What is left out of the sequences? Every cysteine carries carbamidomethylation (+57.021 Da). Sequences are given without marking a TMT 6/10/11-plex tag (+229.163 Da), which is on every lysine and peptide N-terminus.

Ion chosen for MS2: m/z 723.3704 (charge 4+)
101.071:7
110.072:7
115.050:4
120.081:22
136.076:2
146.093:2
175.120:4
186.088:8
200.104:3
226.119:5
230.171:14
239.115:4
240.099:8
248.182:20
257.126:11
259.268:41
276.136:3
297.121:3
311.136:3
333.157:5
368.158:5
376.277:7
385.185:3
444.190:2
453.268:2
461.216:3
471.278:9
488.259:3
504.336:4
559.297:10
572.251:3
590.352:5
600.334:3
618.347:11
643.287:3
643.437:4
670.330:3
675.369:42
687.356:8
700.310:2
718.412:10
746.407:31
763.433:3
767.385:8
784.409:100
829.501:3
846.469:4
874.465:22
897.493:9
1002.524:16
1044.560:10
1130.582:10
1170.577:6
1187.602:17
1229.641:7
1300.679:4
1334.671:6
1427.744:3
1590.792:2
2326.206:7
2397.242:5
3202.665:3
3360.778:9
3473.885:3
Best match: GPSFGAQQQGFQQAGQFLPQANAGAR
Probability: 0.99
Modified residues: only the fixed ones; Calculated mass: 2889.4473 Da; Precursor error: +1.8 ppm; Bonds covered: 18 of 25; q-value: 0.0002; Taxon: Bacillus subtilis; Residues whose order the peaks leave open: G1-S3, G15-Q16, N22-A25
Peak annotations:
101.071:7 [imm. Q]
110.072:7 [none]
115.050:4 [none]
120.081:22 [imm. F]
136.076:2 [none]
146.093:2 [none]
175.120:4 [y1]
186.088:8 [int(QG)]
200.104:3 [int(AQ)]
226.119:5 [int(PQ)]
230.171:14 [tag ion]
239.115:4 [none]
240.099:8 [none]
248.182:20 [none]
257.126:11 [int(QQ)]
259.268:41 [none]
276.136:3 [int(FQ)]
297.121:3 [none]
311.136:3 [none]
333.157:5 [int(QGF)]
368.158:5 [none]
376.277:7 [none]
385.185:3 [int(QQQ)]
444.190:2 [none]
453.268:2 [b3-H2O]
461.216:3 [int(QQGF)]
471.278:9 [b3]
488.259:3 [y5]
504.336:4 [none]
559.297:10 [y6]
572.251:3 [none]
590.352:5 [a4]
600.334:3 [b4-H2O]
618.347:11 [b4]
643.287:3 [none]
643.437:4 [none]
670.330:3 [y7-NH3]
675.369:42 [b5]
687.356:8 [y7]
700.310:2 [none]
718.412:10 [a6]
746.407:31 [b6]
763.433:3 [none]
767.385:8 [y8-NH3]
784.409:100 [y8]
829.501:3 [none]
846.469:4 [a7]
874.465:22 [b7]
897.493:9 [y9]
1002.524:16 [b8]
1044.560:10 [y10]
1130.582:10 [b9]
1170.577:6 [b10-NH3]
1187.602:17 [b10]
1229.641:7 [y12]
1300.679:4 [y13]
1334.671:6 [b11]
1427.744:3 [none]
1590.792:2 [b13]
2326.206:7 [none]
2397.242:5 [none]
3202.665:3 [none]
3360.778:9 [none]
3473.885:3 [none]

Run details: The sample comes from Bacillus subtilis PY79. Enzyme used for proteolysis: trypsin. Run on Orbitrap Fusion.